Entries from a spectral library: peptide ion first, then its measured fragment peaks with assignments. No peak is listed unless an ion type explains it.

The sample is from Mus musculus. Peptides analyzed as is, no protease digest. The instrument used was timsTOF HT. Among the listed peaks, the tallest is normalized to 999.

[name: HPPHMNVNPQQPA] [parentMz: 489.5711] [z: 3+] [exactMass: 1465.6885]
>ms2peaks
226.120: 96 = PQ internal;
340.159: 38 = NPQ internal;
354.178: 188 = PQQ internal;
357.661: 258 = b6++;
407.196: 197 = b7++;
451.214: 57 = b4-H2O;
455.705: 87 = b8-NH3++;
464.217: 999 = b8++;
469.226: 50 = b4;
504.229: 113 = b9-NH3++;
512.743: 286 = b9++;
523.253: 45 = y5-NH3;
568.257: 90 = b10-NH3++;
572.274: 44 = a5;
576.775: 125 = b10++;
577.251: 39 = PPHMN internal;
600.274: 58 = b5;
640.799: 80 = b11++;
676.322: 63 = PPHMNV internal;
714.313: 51 = b6;
795.371: 56 = b7-H2O;
796.364: 38 = b7-NH3;
813.380: 44 = b7;
909.410: 82 = b8-H2O;
927.425: 564 = b8
Confidence: almost certain

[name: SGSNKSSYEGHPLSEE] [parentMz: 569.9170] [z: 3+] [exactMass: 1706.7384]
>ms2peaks
346.127: 161 = y3-H2O;
406.181: 134 = b8++;
449.210: 174 = y8++;
530.735: 157 = y9++;
564.247: 153 = precursor-NH3+++;
567.744: 450 = b11++;
574.280: 144 = y5;
616.275: 172 = b12++;
664.302: 123 = b13-NH3++;
672.813: 545 = b13++;
673.311: 674 = y12-NH3++;
707.321: 176 = b14-H2O++;
716.325: 248 = b14++;
768.347: 170 = y7;
771.845: 405 = b15-H2O++;
772.348: 804 = b15-NH3++;
780.848: 999 = b15++;
782.365: 229 = y14++;
897.398: 155 = y8
Confidence: highly likely